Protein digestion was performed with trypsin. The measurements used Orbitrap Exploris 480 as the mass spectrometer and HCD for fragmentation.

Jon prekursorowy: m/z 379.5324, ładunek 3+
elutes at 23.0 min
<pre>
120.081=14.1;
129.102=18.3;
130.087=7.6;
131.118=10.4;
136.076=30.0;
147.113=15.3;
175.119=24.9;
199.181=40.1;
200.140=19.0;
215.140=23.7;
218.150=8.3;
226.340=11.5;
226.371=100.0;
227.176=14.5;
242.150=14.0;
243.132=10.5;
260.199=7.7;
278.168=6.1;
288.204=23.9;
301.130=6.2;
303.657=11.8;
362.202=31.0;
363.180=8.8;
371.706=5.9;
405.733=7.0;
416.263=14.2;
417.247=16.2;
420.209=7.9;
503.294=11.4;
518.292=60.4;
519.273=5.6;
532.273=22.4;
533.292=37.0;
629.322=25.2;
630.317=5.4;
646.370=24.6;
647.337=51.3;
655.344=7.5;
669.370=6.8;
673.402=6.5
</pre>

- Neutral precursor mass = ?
  Neutral mass: 1135.575 Da; formula: (m/z − 1.00728) × 3.

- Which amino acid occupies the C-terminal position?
  Arginine [R].

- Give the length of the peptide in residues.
  Number of residues: 10.

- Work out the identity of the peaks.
  175.12 [y1 +R], 288.20 [y2 +L], 416.26 [y4 +GA], 503.29 [y5 +S], 673.40 [y7 +GI], 405.73 [y8 2+ +H], 136.08 [immonium Y]

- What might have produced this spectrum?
  YYHGISGALR
Certainty: secure

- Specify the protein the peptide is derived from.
  E3 ubiquitin-protein ligase HECW2 (HECW2, Q9P2P5), residues 142 to 151.

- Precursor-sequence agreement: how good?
  m/z calculated: 379.5331. Resulting error: -1.8 ppm.